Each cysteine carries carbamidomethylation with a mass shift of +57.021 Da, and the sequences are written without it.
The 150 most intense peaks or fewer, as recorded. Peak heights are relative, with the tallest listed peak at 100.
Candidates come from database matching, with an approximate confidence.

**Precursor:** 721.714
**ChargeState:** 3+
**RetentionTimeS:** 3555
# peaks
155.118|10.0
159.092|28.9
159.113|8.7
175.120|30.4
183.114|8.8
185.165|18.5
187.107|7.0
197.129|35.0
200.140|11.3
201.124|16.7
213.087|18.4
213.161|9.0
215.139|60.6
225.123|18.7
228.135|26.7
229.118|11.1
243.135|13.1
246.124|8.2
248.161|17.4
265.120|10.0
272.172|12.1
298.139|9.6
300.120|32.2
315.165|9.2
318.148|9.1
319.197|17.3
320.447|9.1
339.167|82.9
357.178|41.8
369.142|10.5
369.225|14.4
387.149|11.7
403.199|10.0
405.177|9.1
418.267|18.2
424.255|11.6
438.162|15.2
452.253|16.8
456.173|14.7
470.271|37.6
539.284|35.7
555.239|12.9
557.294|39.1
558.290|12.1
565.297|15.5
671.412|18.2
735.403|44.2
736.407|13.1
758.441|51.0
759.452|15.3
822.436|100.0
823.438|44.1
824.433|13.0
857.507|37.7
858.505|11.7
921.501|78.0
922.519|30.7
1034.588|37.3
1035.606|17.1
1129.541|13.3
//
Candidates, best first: {"EINLSPDSSSVIVSGLM(+15.99)VATK": 0.99}
Mods: oxidation on M17 | Formula: C92H159N23O34S | Bonds covered: 11 of 20 | Source protein: Fibronectin (Fn1, P11276) | Measured neutral mass: 2162.120 Da | Order not fixed by the main ion series: E1-I2, L4-S5, P6-V11, G15-L16, T20-K21
Fragment matches:
248.16 y2
319.20 y3
418.27 y4
565.30 y5
735.40 y7
822.44 y8
921.50 y9
1034.59 y10
243.14 b2
357.18 b3
557.29 b5
1129.54 b11
201.12 y4-NH3++
671.41 y7-CH4SO
758.44 y8-CH4SO
857.51 y9-CH4SO
225.12 b2-H2O
339.17 b3-H2O
452.25 b4-H2O
539.28 b5-H2O
215.14 a2
159.11 int. SV-CO
185.17 int. VI-CO
187.11 int. SV
200.14 int. IN-CO
213.09 int. PD
213.16 int. VI
228.14 int. IN
300.12 int. SPD
315.17 int. NLS
318.15 int. GLM(+15.99)
387.15 int. SPDS
736.41 y7 M+1
823.44 y8 M+1
858.51 y9-CH4SO M+1

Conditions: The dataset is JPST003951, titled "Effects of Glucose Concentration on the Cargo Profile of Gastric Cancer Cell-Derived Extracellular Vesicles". Sampled organism(s): Mus musculus. Experimental condition: strain: GAN-KP gastric cancer cells; material: extracellular vesicles from conditioned medium. Digestion: trypsin. Spectra were acquired on Q Exactive.